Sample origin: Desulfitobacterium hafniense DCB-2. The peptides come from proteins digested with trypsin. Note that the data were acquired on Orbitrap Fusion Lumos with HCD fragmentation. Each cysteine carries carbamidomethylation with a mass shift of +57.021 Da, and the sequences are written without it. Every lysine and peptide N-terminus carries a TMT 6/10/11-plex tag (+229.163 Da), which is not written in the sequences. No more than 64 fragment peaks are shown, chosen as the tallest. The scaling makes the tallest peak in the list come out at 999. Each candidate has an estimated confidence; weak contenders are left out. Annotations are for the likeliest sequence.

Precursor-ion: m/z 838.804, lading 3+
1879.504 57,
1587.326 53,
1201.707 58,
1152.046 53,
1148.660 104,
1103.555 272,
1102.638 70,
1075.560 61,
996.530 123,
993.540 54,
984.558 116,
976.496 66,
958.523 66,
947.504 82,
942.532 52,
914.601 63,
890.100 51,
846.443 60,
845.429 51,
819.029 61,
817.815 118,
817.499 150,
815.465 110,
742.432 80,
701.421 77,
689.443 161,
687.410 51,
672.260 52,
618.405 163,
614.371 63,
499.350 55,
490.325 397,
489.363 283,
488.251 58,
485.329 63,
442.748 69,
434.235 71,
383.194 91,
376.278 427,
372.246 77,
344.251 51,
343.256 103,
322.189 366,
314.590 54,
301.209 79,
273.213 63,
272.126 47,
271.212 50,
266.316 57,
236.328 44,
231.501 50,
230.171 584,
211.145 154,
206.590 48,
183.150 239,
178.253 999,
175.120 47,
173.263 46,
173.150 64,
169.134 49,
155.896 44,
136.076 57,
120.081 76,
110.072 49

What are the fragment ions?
[(376.278, "y_1"), (489.363, "y_2"), (618.405, "y_3"), (689.443, "y_4"), (817.499, "y_5"), (1102.638, "y_8"), (1201.707, "y_9"), (343.256, "b_1"), (490.325, "b_2"), (701.421, "b_4"), (815.465, "b_5"), (1103.555, "b_7"), (1075.560, "a_7"), (272.126, "internal VDG"), (120.081, "immonium F"), (230.171, "intact tag")]

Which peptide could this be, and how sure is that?
LFPNNCQPIVDGIQAEIK - 0.99

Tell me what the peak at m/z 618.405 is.
m/z 618.405 is due to y_3, that is, the last 3 residues (EIK), charge 1+.